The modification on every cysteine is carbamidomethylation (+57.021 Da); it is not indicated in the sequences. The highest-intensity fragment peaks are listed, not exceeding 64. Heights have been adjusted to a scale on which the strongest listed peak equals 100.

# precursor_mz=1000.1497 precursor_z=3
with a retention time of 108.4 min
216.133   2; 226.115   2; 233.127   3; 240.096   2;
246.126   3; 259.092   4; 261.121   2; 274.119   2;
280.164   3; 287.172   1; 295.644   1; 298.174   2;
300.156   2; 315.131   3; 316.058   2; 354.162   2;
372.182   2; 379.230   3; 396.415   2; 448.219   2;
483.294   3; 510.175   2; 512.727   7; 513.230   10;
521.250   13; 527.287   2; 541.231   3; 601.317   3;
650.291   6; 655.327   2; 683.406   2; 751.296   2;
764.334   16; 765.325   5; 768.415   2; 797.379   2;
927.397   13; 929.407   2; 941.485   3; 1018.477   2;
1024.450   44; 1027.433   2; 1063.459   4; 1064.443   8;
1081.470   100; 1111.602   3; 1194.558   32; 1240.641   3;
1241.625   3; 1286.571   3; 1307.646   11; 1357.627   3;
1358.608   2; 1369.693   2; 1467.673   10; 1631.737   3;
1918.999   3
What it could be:
#1 SKAPVTVEELGEQYCLLGPYNESCVR 99%
Modified residues: only the fixed ones
Calculated mass: 2997.4212 Da
Precursor error: +2.0 ppm
Bond coverage: 16 of 25
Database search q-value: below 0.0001
Source protein: Glycogen [starch] synthase (MEDL_19582, A0A8S3RBC4)
Location: 18-43
Species: Mytilus edulis
Neutral mass: 2997.427 Da
Stretches of unproven order: S1-K2, P4-V5, T6-V7, L10-G11, Q13-Y14, S23-R26
Peak assignments: {"y4": 521.250, "y5 +E": 650.291, "y6 +N": 764.334, "y7 +Y": 927.397, "y8 +P": 1024.450, "y8 2+": 512.727, "y9 +G": 1081.470, "y9 2+": 541.231, "y10 +L": 1194.558, "y11 +L": 1307.646, "y12 +C": 1467.673, "b2 +SK": 216.133, "b3 +A": 287.172, "b5 +PV": 483.294, "b7 +TV": 683.406, "b9 +EE": 941.485, "b11 +LG": 1111.602, "b12 +E": 1240.641, "y9-H2O": 1063.459, "y9-NH3": 1064.443, "internal-PY-CO": 233.127, "internal-EE": 259.092, "internal-PY": 261.121, "internal-PVT-H2O": 280.164, "internal-PVT": 298.174, "internal-ELG": 300.156, "internal-GEQ": 315.131, "internal-PVTVEE": 655.327}

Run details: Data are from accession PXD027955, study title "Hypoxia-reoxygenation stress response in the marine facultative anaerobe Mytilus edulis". Sample from Mytilus edulis. The sample: material: digestive gland mitochondria; extract: phosphoprotein enrichment; treatment: normoxic control. Protease for the digest: trypsin. Spectra from Q Exactive.